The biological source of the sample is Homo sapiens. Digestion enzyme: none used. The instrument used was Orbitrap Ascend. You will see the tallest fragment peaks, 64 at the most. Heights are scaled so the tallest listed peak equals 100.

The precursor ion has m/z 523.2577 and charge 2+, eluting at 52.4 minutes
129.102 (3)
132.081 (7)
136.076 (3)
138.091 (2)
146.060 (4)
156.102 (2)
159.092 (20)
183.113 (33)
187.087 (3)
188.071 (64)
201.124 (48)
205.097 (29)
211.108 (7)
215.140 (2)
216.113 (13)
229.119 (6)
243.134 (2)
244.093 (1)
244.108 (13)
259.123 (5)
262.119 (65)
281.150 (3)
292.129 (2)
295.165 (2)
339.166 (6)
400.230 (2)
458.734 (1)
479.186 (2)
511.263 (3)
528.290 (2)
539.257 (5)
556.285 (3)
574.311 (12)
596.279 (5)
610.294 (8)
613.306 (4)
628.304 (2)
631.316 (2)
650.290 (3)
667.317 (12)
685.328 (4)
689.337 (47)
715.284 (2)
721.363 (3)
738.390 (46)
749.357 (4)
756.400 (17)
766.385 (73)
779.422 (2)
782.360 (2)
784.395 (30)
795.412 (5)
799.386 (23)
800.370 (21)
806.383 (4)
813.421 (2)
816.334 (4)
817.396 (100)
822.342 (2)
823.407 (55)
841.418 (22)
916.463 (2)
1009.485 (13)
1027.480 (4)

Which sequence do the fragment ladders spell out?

Taking the precursor at m/z 523.2577 with its charge of 2+, we get a neutral mass of 1044.501 Da.

Starting from water plus a proton (19.018), the y series reads from the C-terminus:
y1 205.097: +186.079 = W
y2 262.119: +57.022 = G
y(n) 574.311: +312.192 = perhaps R + R
y(n) 689.337: +115.026 = D
y(n) 817.396: +128.059 = Q
y(n) 916.463: +99.067 = V
Gap between the last y ion and the whole peptide (MH+): 129.05 = E

With a proton (1.007) as the starting point, the b ladder from the N-terminus reads:
b2 229.119: +228.112 = maybe D + L/I, or E + V, or M + P; order not shown
b(n) 628.304: +399.185 = a gap, not read here
b(n) 685.328: +57.024 = G
b(n) 784.395: +99.067 = V
b(n) 841.418: +57.023 = G
Mass difference, last b ion to MH+ minus H2O: 186.08 = W

b 628.304 plus y 574.311 differs from the neutral mass plus two protons by 156.10 = R

With a calculated mass of 1044.499 Da, EVQDRGVGW is the matched peptide.

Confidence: 99%
Interpreted peaks: W immonium at 159.092, y1-18 at 187.087, a2 at 201.124, y1 at 205.097, b2-18 at 211.108, b2 at 229.119, int QD at 244.093, y2-18 at 244.108, y2 at 262.119, b3-18 at 339.166, y8^2 at 458.734, y5 at 574.311, b5-18 at 610.294, b5 at 628.304, b6-18 at 667.317, b6 at 685.328, y6 at 689.337, a7 at 756.400, b7-18 at 766.385, b7 at 784.395, y7-18 at 799.386, y7-17 at 800.370, a8 at 813.421, y7 at 817.396, b8-18 at 823.407, b8 at 841.418, y8 at 916.463